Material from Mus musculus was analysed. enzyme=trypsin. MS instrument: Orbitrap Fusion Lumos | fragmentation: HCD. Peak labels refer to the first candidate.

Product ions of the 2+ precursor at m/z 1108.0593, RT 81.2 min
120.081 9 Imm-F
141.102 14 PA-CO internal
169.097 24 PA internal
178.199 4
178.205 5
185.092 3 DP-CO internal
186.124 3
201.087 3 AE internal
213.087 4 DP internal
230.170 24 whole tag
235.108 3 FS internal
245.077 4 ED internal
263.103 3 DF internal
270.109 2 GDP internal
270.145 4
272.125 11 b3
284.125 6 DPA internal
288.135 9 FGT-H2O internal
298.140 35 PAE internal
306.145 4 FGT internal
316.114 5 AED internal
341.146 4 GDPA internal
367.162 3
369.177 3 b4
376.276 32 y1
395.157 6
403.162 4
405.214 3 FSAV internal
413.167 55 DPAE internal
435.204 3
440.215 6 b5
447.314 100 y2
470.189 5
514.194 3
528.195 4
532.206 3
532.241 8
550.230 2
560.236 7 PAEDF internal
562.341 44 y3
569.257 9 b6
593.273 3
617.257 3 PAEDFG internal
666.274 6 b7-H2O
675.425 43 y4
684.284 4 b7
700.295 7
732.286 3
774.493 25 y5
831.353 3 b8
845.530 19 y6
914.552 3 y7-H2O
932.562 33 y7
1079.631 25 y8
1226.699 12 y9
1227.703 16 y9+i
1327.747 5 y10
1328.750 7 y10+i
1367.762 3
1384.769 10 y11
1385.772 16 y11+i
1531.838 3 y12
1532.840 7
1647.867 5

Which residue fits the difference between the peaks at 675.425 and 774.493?
They sit 99.068 apart, and that matches valine (V) (residue mass 99.068).

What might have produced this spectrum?
* VGDPAEDFGTFFSAVIDAK(tmt), 0.99

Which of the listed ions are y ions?
y1, y2, y3, y4, y5, y6, y7, y8, y9, y10, y11 and y12.